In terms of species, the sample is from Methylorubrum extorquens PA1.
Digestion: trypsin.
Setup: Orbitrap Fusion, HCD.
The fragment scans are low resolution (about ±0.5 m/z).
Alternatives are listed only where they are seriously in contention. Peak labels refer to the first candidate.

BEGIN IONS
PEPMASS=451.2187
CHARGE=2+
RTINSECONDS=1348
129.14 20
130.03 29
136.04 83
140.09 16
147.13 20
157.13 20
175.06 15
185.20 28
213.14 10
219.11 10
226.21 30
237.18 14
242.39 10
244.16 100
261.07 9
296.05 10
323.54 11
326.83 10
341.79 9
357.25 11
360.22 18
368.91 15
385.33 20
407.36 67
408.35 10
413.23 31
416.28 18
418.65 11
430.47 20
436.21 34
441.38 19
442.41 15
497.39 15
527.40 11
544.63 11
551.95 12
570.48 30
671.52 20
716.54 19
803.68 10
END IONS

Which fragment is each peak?
y1 = 147.13, y2 = 244.16, y3 = 407.36, y4 = 570.48, y5 = 671.52, y1-H2O = 129.14, y2-H2O = 226.21, b2-H2O = 213.14, immonium Y = 136.04, y3 13C = 408.35

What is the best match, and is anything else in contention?
ETTYYPK (confident)

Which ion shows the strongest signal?
The peak at m/z 244.16 belongs to y2, i.e. the last 2 residues (PK), charge 1+.

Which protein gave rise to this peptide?
Ribonuclease D (rnd, A0A2N9AQ72), residues 32 to 38.

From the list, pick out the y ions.
y1, y2, y3, y4 and y5.